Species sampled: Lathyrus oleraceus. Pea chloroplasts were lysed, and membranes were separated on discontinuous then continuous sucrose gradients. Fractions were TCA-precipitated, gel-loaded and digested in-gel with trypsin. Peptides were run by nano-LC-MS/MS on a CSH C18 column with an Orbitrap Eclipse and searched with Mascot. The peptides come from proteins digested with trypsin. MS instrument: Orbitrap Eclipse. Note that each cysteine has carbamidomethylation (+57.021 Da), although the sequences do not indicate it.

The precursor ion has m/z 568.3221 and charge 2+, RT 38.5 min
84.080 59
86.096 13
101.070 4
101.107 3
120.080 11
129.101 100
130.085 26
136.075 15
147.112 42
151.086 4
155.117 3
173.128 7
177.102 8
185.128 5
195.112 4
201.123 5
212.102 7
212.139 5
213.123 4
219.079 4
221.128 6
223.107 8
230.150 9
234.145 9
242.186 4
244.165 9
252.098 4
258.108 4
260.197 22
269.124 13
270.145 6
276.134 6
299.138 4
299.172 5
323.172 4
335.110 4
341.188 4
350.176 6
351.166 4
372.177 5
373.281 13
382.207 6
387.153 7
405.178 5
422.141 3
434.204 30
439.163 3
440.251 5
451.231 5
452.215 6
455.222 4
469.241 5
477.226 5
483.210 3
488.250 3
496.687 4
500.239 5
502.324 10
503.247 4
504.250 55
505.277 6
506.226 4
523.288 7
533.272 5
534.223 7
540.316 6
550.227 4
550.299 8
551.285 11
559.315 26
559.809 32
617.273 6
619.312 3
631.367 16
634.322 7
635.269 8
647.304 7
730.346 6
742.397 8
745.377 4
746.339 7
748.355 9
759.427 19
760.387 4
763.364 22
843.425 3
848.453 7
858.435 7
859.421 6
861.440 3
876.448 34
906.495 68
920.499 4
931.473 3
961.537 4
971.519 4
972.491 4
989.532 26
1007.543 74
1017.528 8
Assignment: KTFQEELLK - 0.99
Monoisotopic mass: 1134.6285 Da; Precursor mass error: +1.0 ppm; Matched intensity: 65%; Bonds covered: 8 of 8; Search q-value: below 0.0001; Residues whose order the peaks leave open: none
Identified fragments: y1 = 147.112; y2 = 260.197; y3 = 373.281; y4 = 502.324; y5 = 631.367; y6 = 759.427; y7 = 906.495; y8 = 1007.543; b2 = 230.150; b4 = 505.277; b5 = 634.322; b6 = 763.364; b7 = 876.448; b8 = 989.532; y1-H2O = 129.101; y1-NH3 = 130.085; y2-H2O = 242.186; y6-NH3 = 742.397; b2-H2O = 212.139; b2-NH3 = 213.123; b4-NH3 = 488.250; b6-NH3 = 746.339; b7-H2O = 858.435; b7-NH3 = 859.421; b8-H2O = 971.519; a1 = 101.107; a7 = 848.453; a8 = 961.537; precursor-H2O^2 = 559.315; precursor-NH3^2 = 559.809; QE internal = 258.108; FQ internal = 276.134; EEL internal = 372.177; QEE internal = 387.153; FQE internal = 405.178; QEEL internal = 500.239; TFQE internal = 506.226; FQEE internal = 534.223; immonium K-NH3 = 84.080; immonium L/I = 86.096; immonium Q = 101.070; immonium F = 120.080